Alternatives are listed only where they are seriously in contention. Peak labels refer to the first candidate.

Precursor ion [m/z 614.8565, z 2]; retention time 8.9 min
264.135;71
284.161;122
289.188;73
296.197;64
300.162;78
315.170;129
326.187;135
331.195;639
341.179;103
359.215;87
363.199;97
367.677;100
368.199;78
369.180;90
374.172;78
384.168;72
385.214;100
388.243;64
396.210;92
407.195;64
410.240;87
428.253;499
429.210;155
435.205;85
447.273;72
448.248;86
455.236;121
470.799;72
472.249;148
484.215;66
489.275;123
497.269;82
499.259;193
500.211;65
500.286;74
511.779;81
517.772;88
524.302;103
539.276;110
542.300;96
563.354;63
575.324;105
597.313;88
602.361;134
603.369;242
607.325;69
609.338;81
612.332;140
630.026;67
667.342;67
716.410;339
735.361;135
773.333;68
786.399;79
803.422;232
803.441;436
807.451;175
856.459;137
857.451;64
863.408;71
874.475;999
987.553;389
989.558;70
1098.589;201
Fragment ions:
- int. LNIS, 428.253
- int. SNLN, 429.210
- y4-NH3, 472.249
- y4, 489.275
- y5, 602.361
- b6-H2O, 609.338
- y6, 716.410
- y7-NH3, 786.399
- y7, 803.441
- y8-H2O, 856.459
- y8-NH3, 857.451
- y8, 874.475
- y9, 987.553
- y10-NH3, 1098.589
Candidate sequences: {"LQIASNLNISR": 0.99}
Modified residues: none
Mass error: +4.0 ppm
Protein match: G1/S-specific cyclin CLN2 (CLN2, P20438)
Residues: 365-375
Protein's organism: Saccharomyces cerevisiae
Neutral mass: 1227.698 Da
Order taken from the database: L1-Q2, N8-R11

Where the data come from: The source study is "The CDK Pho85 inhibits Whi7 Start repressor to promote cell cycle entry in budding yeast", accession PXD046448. Taxonomy: Saccharomyces cerevisiae. Recorded for this sample: genotype: wild type. Enzymatic digestion was performed using trypsin.